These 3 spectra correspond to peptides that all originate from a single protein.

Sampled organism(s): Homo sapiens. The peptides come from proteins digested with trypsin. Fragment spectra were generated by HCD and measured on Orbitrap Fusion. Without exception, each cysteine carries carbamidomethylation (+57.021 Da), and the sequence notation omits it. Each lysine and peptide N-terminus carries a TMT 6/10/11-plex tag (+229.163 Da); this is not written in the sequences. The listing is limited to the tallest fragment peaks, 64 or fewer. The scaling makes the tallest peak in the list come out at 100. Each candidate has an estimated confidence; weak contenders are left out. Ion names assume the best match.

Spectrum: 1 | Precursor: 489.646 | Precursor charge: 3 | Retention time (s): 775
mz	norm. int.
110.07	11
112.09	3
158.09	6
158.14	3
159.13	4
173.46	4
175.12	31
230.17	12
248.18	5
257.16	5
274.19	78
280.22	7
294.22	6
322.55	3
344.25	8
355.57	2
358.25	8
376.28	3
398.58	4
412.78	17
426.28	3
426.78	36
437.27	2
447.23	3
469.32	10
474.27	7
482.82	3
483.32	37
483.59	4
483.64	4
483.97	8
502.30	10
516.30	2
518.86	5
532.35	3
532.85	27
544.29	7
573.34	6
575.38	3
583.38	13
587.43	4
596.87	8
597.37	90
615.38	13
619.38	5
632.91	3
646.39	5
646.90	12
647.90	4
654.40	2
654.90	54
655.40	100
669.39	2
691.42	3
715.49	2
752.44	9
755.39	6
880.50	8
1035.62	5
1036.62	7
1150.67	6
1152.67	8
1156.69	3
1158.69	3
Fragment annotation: {"b6^2": 597.37, "y2": 274.19, "b4^2": 483.32, "b3^2": 426.78, "y1": 175.12, "b5^2": 532.85, "y5": 615.38, "b7^2": 646.90, "tag ion": 230.17, "immonium H": 110.07, "y4": 502.30, "y6": 752.44, "y7": 880.50, "prec-NH3^3": 483.97, "b2^2": 358.25, "y1-NH3": 158.09, "b1^2": 294.22, "y2-NH3": 257.16, "prec-H2O^3": 483.64, "b1": 587.43, "immonium R-NH3": 112.09, "b2": 715.49}
Top candidate: KQHLVEVR (99%)
Probable second peptide in the scan: ANEPNHVELGR, charge 3, m/z 488.93; its peaks: y4 474.27, b3 544.29, y5 573.34, b5 755.39

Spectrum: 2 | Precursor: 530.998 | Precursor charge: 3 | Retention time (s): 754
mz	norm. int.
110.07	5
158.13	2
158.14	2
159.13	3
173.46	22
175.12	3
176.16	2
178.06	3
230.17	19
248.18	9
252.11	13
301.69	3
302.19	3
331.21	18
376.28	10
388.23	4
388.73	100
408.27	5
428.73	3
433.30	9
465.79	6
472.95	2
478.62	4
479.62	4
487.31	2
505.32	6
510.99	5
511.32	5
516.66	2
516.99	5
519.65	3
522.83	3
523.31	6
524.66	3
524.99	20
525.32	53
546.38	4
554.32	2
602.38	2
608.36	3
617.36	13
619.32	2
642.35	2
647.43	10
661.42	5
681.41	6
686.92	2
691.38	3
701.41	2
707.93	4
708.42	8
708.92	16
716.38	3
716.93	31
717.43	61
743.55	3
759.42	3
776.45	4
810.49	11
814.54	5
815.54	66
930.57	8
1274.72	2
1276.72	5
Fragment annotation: {"y4^2": 388.73, "b3": 815.54, "prec-NH3^3": 525.32, "prec-H2O^3": 524.99, "tag ion": 230.17, "y3^2": 331.21, "y1": 376.28, "b4": 930.57, "y2": 505.32, "b4^2": 465.79, "b3^2": 408.27, "y3": 661.42, "y4": 776.45, "b6^2": 608.36, "y4-NH3": 759.42, "y2-H2O": 487.31}
Top candidate: LKDDREK (95%)

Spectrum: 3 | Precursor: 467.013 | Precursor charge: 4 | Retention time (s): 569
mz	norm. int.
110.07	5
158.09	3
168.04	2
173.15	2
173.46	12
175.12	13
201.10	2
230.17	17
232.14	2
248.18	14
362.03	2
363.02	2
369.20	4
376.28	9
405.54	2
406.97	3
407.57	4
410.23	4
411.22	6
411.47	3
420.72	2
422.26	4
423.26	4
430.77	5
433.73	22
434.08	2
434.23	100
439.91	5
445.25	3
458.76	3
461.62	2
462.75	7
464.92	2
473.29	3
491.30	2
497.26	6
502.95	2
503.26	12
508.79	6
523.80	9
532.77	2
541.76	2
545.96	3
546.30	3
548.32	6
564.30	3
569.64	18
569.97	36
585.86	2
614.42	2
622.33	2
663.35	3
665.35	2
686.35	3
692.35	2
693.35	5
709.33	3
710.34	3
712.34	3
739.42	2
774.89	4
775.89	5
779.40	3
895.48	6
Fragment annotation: {"tag ion": 230.17, "b3": 503.26, "y1": 376.28, "b6^2": 523.80, "prec-NH3^4": 462.75, "y3": 548.32, "b10^3": 497.26, "b4^2": 430.77, "b8^3": 439.91, "y5^2": 410.23, "y2-H2O": 473.29, "y4": 663.35, "y10^3": 502.95, "y2": 491.30}
Top candidate: ESGKADRDGDK (99%)

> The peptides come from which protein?
Cytoplasmic dynein 1 heavy chain 1 (DYNC1H1, Q14204).